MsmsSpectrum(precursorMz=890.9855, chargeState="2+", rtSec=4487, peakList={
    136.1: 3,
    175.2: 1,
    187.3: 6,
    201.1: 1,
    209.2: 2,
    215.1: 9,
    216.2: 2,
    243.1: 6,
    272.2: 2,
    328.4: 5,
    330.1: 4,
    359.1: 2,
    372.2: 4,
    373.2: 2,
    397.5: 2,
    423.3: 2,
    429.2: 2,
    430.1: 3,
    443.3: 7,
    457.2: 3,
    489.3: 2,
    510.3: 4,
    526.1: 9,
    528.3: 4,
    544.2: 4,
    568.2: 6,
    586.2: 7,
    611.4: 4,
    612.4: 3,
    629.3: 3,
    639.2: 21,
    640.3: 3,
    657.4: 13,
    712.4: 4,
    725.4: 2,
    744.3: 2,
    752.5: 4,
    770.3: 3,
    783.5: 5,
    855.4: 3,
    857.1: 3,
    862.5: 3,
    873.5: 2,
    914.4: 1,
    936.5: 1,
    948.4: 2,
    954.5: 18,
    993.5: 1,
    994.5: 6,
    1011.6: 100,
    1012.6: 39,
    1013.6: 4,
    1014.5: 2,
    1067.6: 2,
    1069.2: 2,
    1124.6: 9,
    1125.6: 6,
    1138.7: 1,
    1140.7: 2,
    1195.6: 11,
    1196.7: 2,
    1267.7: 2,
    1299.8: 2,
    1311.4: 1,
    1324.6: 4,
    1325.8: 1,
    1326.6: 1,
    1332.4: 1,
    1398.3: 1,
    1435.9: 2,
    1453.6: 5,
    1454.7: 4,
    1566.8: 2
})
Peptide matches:
* TIIEEAIPMATGPK(+57.02)PR (0.70)
Precursor neutral mass: 1779.956 Da
Ion assignments:
- 272.2: y(2)
- 611.4: y(5)
- 712.4: y(6)
- 783.5: y(7)
- 1011.6: y(9)
- 1124.6: y(10)
- 1195.6: y(11)
- 1453.6: y(13)
- 1566.8: y(14)
- 215.1: b(2)
- 586.2: b(5)
- 657.4: b(6)
- 770.3: b(7)
- 993.5: y(9)-H2O
- 994.5: y(9)-NH3
- 568.2: b(5)-H2O
- 639.2: b(6)-H2O
- 752.5: b(7)-H2O
- 187.3: a(2)
- 629.3: a(6)
- 1012.6: y(9) iso1
- 1125.6: y(10) iso1
- 1196.7: y(11) iso1
- 1454.7: y(13) iso1

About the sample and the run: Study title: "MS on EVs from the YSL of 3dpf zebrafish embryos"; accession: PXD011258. The sample comes from Danio rerio. Conditions of this sample: material: extracellular vesicles. The peptides result from digestion with trypsin. Recorded with HCD fragmentation (instrument: LTQ Orbitrap). Low-resolution MS/MS; allow 0.5 m/z on fragment masses.